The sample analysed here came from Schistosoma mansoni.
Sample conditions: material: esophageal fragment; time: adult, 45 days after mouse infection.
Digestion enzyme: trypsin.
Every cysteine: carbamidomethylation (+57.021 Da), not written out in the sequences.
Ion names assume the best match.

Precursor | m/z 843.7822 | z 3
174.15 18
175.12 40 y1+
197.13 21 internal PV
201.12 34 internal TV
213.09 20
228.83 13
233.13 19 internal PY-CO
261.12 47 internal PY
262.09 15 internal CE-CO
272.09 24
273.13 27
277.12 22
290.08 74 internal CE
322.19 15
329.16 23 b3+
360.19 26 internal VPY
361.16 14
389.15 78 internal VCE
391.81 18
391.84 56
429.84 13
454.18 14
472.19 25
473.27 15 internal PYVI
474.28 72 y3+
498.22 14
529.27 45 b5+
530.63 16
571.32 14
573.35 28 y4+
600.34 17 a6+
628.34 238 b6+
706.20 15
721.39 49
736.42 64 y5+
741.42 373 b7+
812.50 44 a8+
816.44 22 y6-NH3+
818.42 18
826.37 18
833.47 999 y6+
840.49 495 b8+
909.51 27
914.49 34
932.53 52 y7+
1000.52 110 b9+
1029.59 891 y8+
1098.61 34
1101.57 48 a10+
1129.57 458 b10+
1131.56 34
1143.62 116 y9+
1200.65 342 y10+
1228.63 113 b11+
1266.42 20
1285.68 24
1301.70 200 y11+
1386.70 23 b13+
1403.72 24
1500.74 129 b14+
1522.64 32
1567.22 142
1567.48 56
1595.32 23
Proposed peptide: RGDTVVLVCEVTGNPVPYVIWR [very high]
Chemical formula: C114H181N31O32S; Calculated monoisotopic mass: 2528.3210 Da; Cleavages seen: 17 of 21; Observed mass: 2528.325 Da; Stretches of unproven order: R1-D3, T4-V5, I20-W21